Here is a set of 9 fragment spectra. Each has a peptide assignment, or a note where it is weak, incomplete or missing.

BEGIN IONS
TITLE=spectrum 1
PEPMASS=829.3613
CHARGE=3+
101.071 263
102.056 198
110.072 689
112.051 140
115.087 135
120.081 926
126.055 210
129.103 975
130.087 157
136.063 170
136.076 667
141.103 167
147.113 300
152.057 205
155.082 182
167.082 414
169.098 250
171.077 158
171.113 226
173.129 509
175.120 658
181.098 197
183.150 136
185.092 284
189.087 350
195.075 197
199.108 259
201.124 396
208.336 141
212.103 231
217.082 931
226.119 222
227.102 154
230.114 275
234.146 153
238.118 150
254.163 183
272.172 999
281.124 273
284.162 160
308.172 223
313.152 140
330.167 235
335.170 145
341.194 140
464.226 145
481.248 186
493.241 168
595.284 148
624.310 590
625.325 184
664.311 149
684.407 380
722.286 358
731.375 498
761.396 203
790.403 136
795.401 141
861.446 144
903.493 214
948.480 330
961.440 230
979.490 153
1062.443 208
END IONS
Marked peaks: 102.056 -> imm. E; 136.076 -> imm. Y; 175.120 -> y1; 189.087 -> a2; 217.082 -> b2; 481.248 -> y8-17^2; 684.407 -> y6; 961.440 -> y16^2
Proposed sequence: DTNYAKS(ph)IVGS(ph)PDYMAPEVLR
P(correct): 25%
Alternative assignments: n/a

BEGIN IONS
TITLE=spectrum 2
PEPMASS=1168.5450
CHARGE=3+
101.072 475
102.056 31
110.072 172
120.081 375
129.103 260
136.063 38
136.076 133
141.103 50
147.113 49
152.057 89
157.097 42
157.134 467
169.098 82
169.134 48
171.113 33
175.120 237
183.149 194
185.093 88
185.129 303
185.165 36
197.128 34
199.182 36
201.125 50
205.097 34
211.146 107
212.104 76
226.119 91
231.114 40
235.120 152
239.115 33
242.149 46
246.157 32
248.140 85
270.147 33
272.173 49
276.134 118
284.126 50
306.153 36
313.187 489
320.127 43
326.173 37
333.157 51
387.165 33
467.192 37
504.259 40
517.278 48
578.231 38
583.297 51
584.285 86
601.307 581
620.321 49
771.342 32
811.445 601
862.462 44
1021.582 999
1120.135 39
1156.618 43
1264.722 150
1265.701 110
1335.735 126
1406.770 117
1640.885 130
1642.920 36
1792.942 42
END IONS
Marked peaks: nothing assigned
Proposed sequence: not identified

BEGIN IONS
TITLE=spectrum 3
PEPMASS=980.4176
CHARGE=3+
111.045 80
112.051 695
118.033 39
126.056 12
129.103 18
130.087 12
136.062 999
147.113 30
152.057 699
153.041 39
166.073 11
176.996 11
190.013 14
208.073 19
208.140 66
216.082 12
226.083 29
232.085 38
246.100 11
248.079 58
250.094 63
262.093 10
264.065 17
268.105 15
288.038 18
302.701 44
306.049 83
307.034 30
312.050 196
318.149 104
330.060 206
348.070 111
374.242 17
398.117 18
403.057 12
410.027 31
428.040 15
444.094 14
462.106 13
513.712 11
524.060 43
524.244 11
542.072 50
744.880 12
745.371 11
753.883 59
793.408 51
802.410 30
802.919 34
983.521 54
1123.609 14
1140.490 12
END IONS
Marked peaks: nothing assigned
Proposed sequence: not identified

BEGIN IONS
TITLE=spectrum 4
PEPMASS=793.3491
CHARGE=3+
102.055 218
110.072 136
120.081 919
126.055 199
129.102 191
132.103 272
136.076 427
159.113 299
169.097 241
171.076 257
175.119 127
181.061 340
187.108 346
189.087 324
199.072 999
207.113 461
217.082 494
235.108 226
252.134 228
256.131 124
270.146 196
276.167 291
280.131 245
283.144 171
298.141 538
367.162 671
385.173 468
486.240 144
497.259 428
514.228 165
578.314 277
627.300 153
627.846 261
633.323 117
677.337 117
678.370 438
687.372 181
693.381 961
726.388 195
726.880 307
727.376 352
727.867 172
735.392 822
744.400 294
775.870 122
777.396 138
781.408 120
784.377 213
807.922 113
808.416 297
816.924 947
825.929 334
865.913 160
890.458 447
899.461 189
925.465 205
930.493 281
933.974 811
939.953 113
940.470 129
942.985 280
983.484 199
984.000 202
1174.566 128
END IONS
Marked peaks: 102.055 -> a1; 110.072 -> imm. H; 120.081 -> imm. F; 136.076 -> imm. Y; 189.087 -> a2; 199.072 -> b2-18; 217.082 -> b2; 298.141 -> b3-18; 385.173 -> b4-98; 497.259 -> y5; 627.300 -> y12-18^2; 677.337 -> y13-17^2; 687.372 -> y14-98^2; 693.381 -> y7; 744.400 -> y15-98^2; 784.377 -> y15-18^2; 825.929 -> y16-98^2; 865.913 -> y16-18^2; 899.461 -> y17-98^2; 930.493 -> y10-98; 939.953 -> y17-17^2
Proposed sequence: ESVS(ph)FYNTVSRPAS(ph)PVGGHRA
P(correct): 50%
Alternative assignments: ES(ph)VSFYNTVSRPAS(ph)PVGGHRA, probability 30%
Too few site-determining ions to place the modification firmly.

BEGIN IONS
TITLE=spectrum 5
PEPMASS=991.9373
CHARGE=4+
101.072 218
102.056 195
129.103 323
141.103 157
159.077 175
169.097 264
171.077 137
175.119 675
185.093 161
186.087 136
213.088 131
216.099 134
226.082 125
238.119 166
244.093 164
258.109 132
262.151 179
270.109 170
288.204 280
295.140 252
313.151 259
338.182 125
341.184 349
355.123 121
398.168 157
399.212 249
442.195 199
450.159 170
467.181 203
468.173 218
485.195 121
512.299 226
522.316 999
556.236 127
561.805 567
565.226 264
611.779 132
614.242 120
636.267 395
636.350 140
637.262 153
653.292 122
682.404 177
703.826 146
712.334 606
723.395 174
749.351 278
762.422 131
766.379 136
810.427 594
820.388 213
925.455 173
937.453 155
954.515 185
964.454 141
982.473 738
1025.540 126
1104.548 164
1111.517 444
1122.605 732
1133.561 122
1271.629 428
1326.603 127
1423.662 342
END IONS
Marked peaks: 101.072 -> a1; 102.056 -> imm. E; 141.103 -> internal PA-28; 159.077 -> internal GT; 169.097 -> internal PA; 175.119 -> y1; 185.093 -> internal PS; 186.087 -> b2; 213.088 -> internal PD; 216.099 -> internal SQ; 226.082 -> internal NE-18; 244.093 -> internal NE; 258.109 -> internal QE; 270.109 -> b3-17; 288.204 -> y2; 295.140 -> internal PSQ-18; 313.151 -> internal PSQ; 341.184 -> internal PDK; 398.168 -> b4-18; 442.195 -> internal EPSQ; 485.195 -> b5-98; 522.316 -> y4; 611.779 -> y11-17^2; 614.242 -> internal PSQEGD; 636.350 -> y5; 653.292 -> b7-98; 703.826 -> y13-17^2; 712.334 -> y13^2; 723.395 -> y6; 766.379 -> b8-98; 810.427 -> y7; 925.455 -> y8; 964.454 -> y9-18; 982.473 -> y9; 1111.517 -> y10; 1326.603 -> y12; 1423.662 -> y13
Proposed sequence: QGTES(ph)PALATSST(ph)PDKPASLAAGNEPSQEGDSSNPHIR
P(correct): 25%
Alternative assignments: QGTES(ph)PALATSSTPDKPAS(ph)LAAGNEPSQEGDSSNPHIR, probability 15%; QGTES(ph)PALATSS(ph)TPDKPASLAAGNEPSQEGDSSNPHIR, probability 10%; QGTES(ph)PALATS(ph)STPDKPASLAAGNEPSQEGDSSNPHIR, probability 10%
Too few site-determining ions to place the modification firmly.

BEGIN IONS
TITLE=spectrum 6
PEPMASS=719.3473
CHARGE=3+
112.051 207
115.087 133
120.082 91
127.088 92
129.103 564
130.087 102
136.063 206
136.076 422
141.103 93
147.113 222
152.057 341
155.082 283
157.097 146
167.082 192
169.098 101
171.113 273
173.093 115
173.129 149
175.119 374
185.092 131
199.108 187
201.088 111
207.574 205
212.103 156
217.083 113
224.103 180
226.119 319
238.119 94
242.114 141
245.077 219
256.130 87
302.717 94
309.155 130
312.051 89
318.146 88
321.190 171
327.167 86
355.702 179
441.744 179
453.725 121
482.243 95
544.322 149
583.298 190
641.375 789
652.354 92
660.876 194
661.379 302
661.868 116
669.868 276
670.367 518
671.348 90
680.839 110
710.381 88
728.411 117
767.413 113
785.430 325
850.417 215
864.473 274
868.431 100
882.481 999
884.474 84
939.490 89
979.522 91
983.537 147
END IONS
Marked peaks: 171.113 -> a2; 175.119 -> y1; 199.108 -> b2; 224.103 -> internal PGS-18; 226.119 -> internal PGA; 238.119 -> internal TPG-18; 242.114 -> internal PGS; 256.130 -> internal TPG; 309.155 -> internal PQT-18; 321.190 -> y6^2; 327.167 -> internal PQT; 355.702 -> y7-18^2; 441.744 -> y9^2; 544.322 -> y5; 583.298 -> b5; 641.375 -> y6; 728.411 -> y7; 767.413 -> y8-18; 785.430 -> y8; 850.417 -> b8-98; 864.473 -> y9-18; 882.481 -> y9; 983.537 -> y10
Proposed sequence: TPNNRPTS(ph)PQTPGSPGALQR
P(correct): 50%
Alternative assignments: TPNNRPTSPQT(ph)PGSPGALQR, probability 40%; TPNNRPT(ph)SPQTPGSPGALQR, probability 10%
Too few site-determining ions to place the modification firmly.

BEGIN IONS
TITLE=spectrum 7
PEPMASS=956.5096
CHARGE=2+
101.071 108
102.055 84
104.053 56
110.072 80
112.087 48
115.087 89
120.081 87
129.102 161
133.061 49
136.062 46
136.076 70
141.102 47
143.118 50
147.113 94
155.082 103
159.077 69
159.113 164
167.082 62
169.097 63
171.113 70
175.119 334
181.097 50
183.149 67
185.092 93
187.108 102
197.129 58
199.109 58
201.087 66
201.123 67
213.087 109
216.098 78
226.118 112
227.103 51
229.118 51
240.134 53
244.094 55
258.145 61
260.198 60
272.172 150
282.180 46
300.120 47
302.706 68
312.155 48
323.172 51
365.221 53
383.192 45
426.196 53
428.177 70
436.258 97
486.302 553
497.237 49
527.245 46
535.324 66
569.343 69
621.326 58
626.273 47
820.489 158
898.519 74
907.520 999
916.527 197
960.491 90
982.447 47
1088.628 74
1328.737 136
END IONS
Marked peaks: 112.087 -> imm. R-17; 175.119 -> y1; 282.180 -> internal PLA; 365.221 -> internal PGPL; 426.196 -> b5; 436.258 -> internal PGPLA; 486.302 -> y4; 535.324 -> internal PGPLAV; 569.343 -> y5-98; 820.489 -> y16-98^2; 907.520 -> p-98^2; 1328.737 -> b14-98
Proposed sequence: SSPGPLAVPSRPVT(ph)PTLR
P(correct): 80%
Alternative assignments: SSPGPLAVPS(ph)RPVTPTLR, probability 5%
Too few site-determining ions to place the modification firmly.

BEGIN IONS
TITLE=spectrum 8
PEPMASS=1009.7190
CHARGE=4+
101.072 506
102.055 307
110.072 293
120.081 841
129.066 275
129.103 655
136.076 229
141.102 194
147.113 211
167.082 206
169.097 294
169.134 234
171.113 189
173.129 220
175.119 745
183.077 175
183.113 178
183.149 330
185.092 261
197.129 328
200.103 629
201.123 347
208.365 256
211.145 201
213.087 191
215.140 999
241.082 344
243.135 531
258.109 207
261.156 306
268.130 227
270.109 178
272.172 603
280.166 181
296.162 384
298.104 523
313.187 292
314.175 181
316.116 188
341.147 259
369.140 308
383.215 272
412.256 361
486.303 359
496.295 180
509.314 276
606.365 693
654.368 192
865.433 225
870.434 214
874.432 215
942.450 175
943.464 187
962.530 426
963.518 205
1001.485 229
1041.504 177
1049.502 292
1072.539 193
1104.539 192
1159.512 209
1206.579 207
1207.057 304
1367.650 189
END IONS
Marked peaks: 101.072 -> imm. Q; 102.055 -> a1; 110.072 -> imm. H; 120.081 -> imm. F; 175.119 -> y1; 215.140 -> a2; 243.135 -> b2; 296.162 -> b3-18; 313.187 -> internal IAQ; 314.175 -> b3; 383.215 -> y3; 496.295 -> y4; 654.368 -> y6; 1001.485 -> y9-18; 1041.504 -> b10; 1104.539 -> y21-17^2; 1367.650 -> y13
Proposed sequence: EIAQPTGDKTAAQFSVS(ph)PSTFQSPISSSSFM(ox)ASALAHR
P(correct): 15%
Alternative assignments: EIAQPT(ph)GDKTAAQFSVSPSTFQSPISSSSFM(ox)ASALAHR, probability 15%; EIAQPTGDKT(ph)AAQFSVSPSTFQSPISSSSFM(ox)ASALAHR, probability 10%; EIAQPTGDKTAAQFSVSPSTFQS(ph)PISSSSFM(ox)ASALAHR, probability 5%
Too few site-determining ions to place the modification firmly.

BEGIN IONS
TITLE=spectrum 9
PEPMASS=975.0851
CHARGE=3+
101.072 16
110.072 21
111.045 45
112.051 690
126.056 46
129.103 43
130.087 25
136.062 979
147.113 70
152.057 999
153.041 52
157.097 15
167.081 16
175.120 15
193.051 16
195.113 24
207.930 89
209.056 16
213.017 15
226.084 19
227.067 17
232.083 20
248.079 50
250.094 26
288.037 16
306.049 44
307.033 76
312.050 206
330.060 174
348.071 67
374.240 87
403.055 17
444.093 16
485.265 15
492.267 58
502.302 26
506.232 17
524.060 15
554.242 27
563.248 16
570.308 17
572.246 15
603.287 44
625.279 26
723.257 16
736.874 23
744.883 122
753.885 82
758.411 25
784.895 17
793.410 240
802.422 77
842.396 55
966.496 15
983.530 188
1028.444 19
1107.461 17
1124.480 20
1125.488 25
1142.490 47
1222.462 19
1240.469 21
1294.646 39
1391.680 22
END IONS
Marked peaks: 101.072 -> imm. Q; 110.072 -> imm. H; 129.103 -> y1-18; 130.087 -> y1-17; 147.113 -> y1; 374.240 -> y4; 492.267 -> y9^2; 502.302 -> y5; 554.242 -> b5-98; 625.279 -> b6-98; 723.257 -> b6; 744.883 -> y14-98^2; 758.411 -> y7; 793.410 -> y15-98^2; 842.396 -> y15^2; 966.496 -> y9-17; 983.530 -> y9; 1028.444 -> b10-98; 1142.490 -> b11-98; 1222.462 -> b11-18; 1240.469 -> b11; 1294.646 -> y12-98
Proposed sequence: T(ph)MTHTATSNTNPPPS(ph)NQPQQQQGGIK
P(correct): 25%
Alternative assignments: TMTHTAT(ph)SNTNPPPS(ph)NQPQQQQGGIK, probability 20%; TMT(ph)HTATSNTNPPPS(ph)NQPQQQQGGIK, probability 15%; TMTHTATS(ph)NTNPPPS(ph)NQPQQQQGGIK, probability 15%
Too few site-determining ions to place the modification firmly.

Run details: The sample derives from Neurospora crassa. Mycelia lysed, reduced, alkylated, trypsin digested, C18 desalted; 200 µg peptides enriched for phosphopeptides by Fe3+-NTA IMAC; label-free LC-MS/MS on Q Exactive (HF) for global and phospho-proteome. Digested with trypsin.